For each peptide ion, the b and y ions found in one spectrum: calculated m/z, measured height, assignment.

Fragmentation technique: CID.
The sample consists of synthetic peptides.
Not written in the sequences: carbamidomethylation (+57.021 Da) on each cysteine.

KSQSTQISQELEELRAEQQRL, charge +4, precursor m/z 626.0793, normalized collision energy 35
208.634   0.01 y3(2+); 216.116   0.04 b4(2+)
216.134   0.04 b2; 266.640   0.01 b5(2+)
288.203   0.01 y2; 330.669   0.04 b6(2+)
337.185   0.01 y5(2+); 338.533   0.01 y8(3+)
344.193   0.02 b3; 372.704   0.01 y6(2+)
381.547   0.01 y9(3+); 387.211   0.10 b7(2+)
416.262   0.03 y3; 430.727   0.18 b8(2+)
431.225   0.06 b4; 450.754   0.12 y7(2+)
462.256   0.05 y11(3+); 494.757   0.05 b9(2+)
505.270   0.02 y12(3+); 507.296   0.28 y8(2+)
532.273   0.08 b5; 544.320   0.10 y4
547.957   0.17 y13(3+); 559.278   0.37 b10(2+)
571.817   0.27 y9(2+); 576.967   0.45 y14(3+)
586.639   0.11 b15(3+); 610.318   0.05 b16(3+)
614.662   0.21 y15(3+); 615.820   0.21 b11(2+)
636.339   0.84 y10(2+); 653.332   0.03 b17(3+)
657.348   0.05 y16(3+); 660.331   0.30 b6
673.363   0.02 y5; 680.341   0.08 b12(2+)
692.881   1.00 y11(2+); 696.019   0.02 b18(3+)
720.041   0.03 y18(3+); 738.705   0.02 b19(3+)
744.400   0.12 y6; 744.862   0.12 b13(2+)
757.402   0.77 y12(2+); 762.728   0.02 y19(3+)
773.415   0.29 b7; 790.738   0.03 b20(3+)
801.404   0.07 b14(2+); 821.431   0.69 y13(2+)
860.447   0.09 b8; 864.947   0.90 y14(2+)
879.455   0.05 b15(2+); 900.501   0.01 y7
914.974   0.03 b16(2+); 921.489   0.23 y15(2+)
979.495   0.01 b17(2+); 985.519   0.03 y16(2+)
988.506   0.03 b9; 1013.585   0.01 y8
1043.524   0.01 b18(2+); 1079.559   0.01 y18(2+)
1117.548   0.02 b10; 1230.632   0.01 b11

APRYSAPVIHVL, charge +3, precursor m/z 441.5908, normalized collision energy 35
132.102   0.01 y1; 169.097   0.01 b2
231.170   0.01 y2; 241.160   0.01 y4(2+)
244.634   0.01 b4(2+); 288.150   0.01 b5(2+)
290.694   0.01 y5(2+); 323.669   0.24 b6(2+)
339.221   1.00 y6(2+); 368.229   0.01 y3
372.195   0.13 b7(2+); 374.739   0.02 y7(2+)
418.255   0.01 y8(2+); 421.730   0.06 b8(2+)
478.272   0.01 b9(2+); 481.313   0.09 y4
488.262   0.01 b4; 499.787   0.01 y9(2+)
546.801   0.03 b10(2+); 575.294   0.04 b5
577.838   0.01 y10(2+); 580.382   0.07 y5
596.335   0.04 b11(2+); 626.364   0.01 y11(2+)
646.331   0.47 b6; 677.434   0.25 y6
748.472   0.01 y7; 835.504   0.01 y8
842.452   0.01 b8; 955.536   0.01 b9

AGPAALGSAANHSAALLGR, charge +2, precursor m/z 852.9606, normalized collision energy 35
297.156   0.03 b4; 345.224   0.08 y3
368.193   0.11 b5; 458.309   0.07 y4
481.277   0.15 b6; 505.281   0.01 y10(2+)
509.757   0.01 b12(2+); 529.346   0.10 y5
538.298   0.04 b7; 553.273   0.01 b13(2+)
584.315   0.02 y12(2+); 588.791   0.01 b14(2+)
600.383   0.12 y6; 612.826   0.07 y13(2+)
624.310   0.01 b15(2+); 625.330   0.04 b8
669.368   0.21 y14(2+); 680.852   0.02 b16(2+)
687.415   0.29 y7; 696.367   0.11 b9
704.886   0.19 y15(2+); 737.394   0.02 b17(2+)
740.405   0.01 y16(2+); 765.905   0.02 b18(2+)
767.405   0.10 b10; 788.931   0.36 y17(2+)
817.442   0.07 y18(2+); 824.474   0.30 y8
881.448   0.03 b11; 938.517   0.35 y9
1009.554   0.60 y10; 1018.506   0.17 b12
1080.591   0.32 y11; 1105.538   0.08 b13
1167.623   0.35 y12; 1176.576   0.07 b14
1224.644   1.00 y13; 1247.613   0.09 b15
1337.728   0.33 y14; 1360.697   0.16 b16
1408.766   0.10 y15; 1473.781   0.21 b17
1479.803   0.01 y16; 1530.802   0.05 b18

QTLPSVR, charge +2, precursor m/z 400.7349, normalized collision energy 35
175.119   0.08 y1; 229.640   0.57 y4(2+)
230.114   0.57 b2; 274.187   0.03 y2
286.182   0.06 y5(2+); 336.706   0.01 y6(2+)
343.198   0.05 b3; 361.219   0.16 y3
440.250   0.01 b4; 458.272   1.00 y4
527.282   0.01 b5; 571.356   0.12 y5
626.351   0.01 b6; 672.404   0.01 y6

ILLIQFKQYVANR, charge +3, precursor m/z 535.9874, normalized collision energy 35
175.119   0.01 y1; 227.175   0.11 b2
230.137   0.01 y4(2+); 289.162   0.01 y2
311.669   0.01 y5(2+); 340.259   0.04 b3
360.199   0.10 y3; 375.698   0.02 y6(2+)
428.786   0.01 b7(2+); 439.746   0.02 y7(2+)
453.344   0.02 b4; 459.267   0.07 y4
492.816   0.06 b8(2+); 513.280   0.06 y8(2+)
574.347   0.04 b9(2+); 577.309   0.06 y9(2+)
581.402   0.02 b5; 622.331   0.06 y5
633.851   0.10 y10(2+); 659.400   0.01 b11(2+)
690.393   1.00 y11(2+); 716.422   0.01 b12(2+)
728.471   0.02 b6; 746.935   0.10 y12(2+)
750.389   0.02 y6; 856.565   0.03 b7
878.484   0.01 y7; 984.624   0.02 b8
1025.553   0.01 y8; 1147.687   0.01 b9
1153.611   0.01 y9

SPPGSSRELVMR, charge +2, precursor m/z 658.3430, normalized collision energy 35
185.092   0.02 b2; 282.145   0.08 b3
306.159   0.11 y2; 335.169   0.02 b7(2+)
339.166   0.05 b4; 399.691   0.05 b8(2+)
402.231   0.04 y6(2+); 405.228   0.12 y3
426.198   0.06 b5; 445.747   0.10 y7(2+)
456.233   0.12 b9(2+); 489.263   0.10 y8(2+)
505.767   0.15 b10(2+); 513.230   0.14 b6
518.312   0.66 y4; 566.301   1.00 y10(2+)
571.287   0.28 b11(2+); 614.827   0.71 y11(2+)
647.354   0.26 y5; 669.331   0.13 b7
798.374   0.46 b8; 803.456   0.08 y6
890.488   0.05 y7; 911.458   0.25 b9
977.520   0.05 y8; 1010.527   0.31 b10
1034.541   0.18 y9; 1131.594   0.22 y10
1141.567   0.97 b11; 1228.647   0.01 y11

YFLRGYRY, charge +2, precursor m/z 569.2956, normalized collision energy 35
182.081   0.04 y1; 290.666   0.01 b4(2+)
311.139   0.05 b2; 319.176   0.01 b5(2+)
338.182   0.01 y2; 357.688   0.01 y5(2+)
400.708   0.01 b6(2+); 414.230   0.02 y6(2+)
424.223   0.01 b3; 478.759   0.23 b7(2+)
487.764   1.00 y7(2+); 501.246   0.01 y3
558.267   0.07 y4; 580.324   0.02 b4
637.346   0.01 b5; 714.368   0.01 y5
800.409   0.03 b6; 827.452   0.02 y6
956.510   0.06 b7; 974.521   0.01 y7

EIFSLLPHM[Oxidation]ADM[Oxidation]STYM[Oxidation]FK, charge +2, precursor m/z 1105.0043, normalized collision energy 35
390.202   0.01 b3; 441.217   0.09 y3
477.234   0.02 b4; 542.778   0.01 b9(2+)
563.233   0.01 y9(2+); 578.297   0.01 b10(2+)
590.318   0.09 b5; 604.280   0.02 y4
635.810   0.01 b11(2+); 636.751   0.01 y10(2+)
703.403   0.09 b6; 705.280   0.04 y11(2+)
705.328   0.04 y5; 752.844   0.01 b13(2+)
753.807   0.17 y12(2+); 792.360   0.04 y6
800.455   0.01 b7; 803.368   0.01 b14(2+)
810.349   0.08 y13(2+); 866.891   0.03 y14(2+)
884.900   0.01 b15(2+); 910.407   0.06 y15(2+)
937.514   0.04 b8; 939.395   0.18 y7
958.417   0.03 b16(2+); 1031.952   0.14 b17(2+)
1054.422   0.03 y8; 1084.550   0.04 b9
1125.459   0.07 y9; 1155.587   0.03 b10
1270.614   0.11 b11; 1272.495   0.06 y10
1409.553   0.04 y11; 1417.649   0.03 b12
1504.681   0.01 b13; 1506.606   1.00 y12
1605.729   0.02 b14; 1619.690   0.09 y13
1732.774   0.01 y14; 1768.792   0.02 b15
1819.806   0.01 y15; 1915.828   0.01 b16
1966.875   0.01 y16